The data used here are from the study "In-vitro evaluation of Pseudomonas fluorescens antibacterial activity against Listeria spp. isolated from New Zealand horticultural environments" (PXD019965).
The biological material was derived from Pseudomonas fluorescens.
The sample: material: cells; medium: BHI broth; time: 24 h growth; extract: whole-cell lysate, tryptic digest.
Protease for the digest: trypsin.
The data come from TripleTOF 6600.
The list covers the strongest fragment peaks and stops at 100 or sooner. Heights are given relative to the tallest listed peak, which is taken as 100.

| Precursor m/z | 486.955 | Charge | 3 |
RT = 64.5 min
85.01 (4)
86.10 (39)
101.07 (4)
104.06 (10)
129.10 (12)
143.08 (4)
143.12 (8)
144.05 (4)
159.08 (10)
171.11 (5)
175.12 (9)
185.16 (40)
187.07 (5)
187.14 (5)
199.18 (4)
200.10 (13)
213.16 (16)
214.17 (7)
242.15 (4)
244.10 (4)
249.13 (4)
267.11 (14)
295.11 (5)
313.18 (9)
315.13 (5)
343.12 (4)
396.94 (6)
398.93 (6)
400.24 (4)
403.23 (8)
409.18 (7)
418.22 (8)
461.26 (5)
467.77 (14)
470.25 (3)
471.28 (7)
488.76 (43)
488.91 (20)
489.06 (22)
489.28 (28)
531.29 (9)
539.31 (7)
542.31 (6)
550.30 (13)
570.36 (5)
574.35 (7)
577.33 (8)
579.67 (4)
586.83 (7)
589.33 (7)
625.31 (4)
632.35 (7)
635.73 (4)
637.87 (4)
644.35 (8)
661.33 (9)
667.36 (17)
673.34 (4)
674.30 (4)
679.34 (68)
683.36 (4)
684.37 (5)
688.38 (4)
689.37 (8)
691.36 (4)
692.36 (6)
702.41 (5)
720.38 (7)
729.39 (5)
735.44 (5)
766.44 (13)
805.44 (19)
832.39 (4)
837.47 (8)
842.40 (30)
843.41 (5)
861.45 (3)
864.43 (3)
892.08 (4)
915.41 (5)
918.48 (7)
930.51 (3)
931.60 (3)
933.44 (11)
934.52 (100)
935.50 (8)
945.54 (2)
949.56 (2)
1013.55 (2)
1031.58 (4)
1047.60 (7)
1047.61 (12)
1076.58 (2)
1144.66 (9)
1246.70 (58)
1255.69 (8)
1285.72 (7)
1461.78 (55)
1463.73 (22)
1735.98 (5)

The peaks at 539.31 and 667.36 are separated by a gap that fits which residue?
They sit 128.05 apart, and that matches glutamine (Q) (residue mass 128.06).

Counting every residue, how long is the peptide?
13 residues in total.

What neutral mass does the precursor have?
1457.843 Da, obtained as 3 × (m/z − 1.00728).

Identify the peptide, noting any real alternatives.
- VLAQLPAVQLHNR	very high

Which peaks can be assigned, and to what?
539.31: y4, 667.36: y5, 766.44: y6, 837.47: y7, 934.52: y8, 467.77: y8++, 1047.61: y9, 1246.70: y11, 213.16: b2, 185.16: a2, 86.10: imm. L/I

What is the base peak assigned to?
The identity of the m/z 934.52 peak is y8: the last 8 residues (PAVQLHNR), charge 1+.

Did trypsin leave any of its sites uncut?
There are none.

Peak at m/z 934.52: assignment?
Ion y8 is the peak at m/z 934.52: the last 8 residues (PAVQLHNR), charge 1+.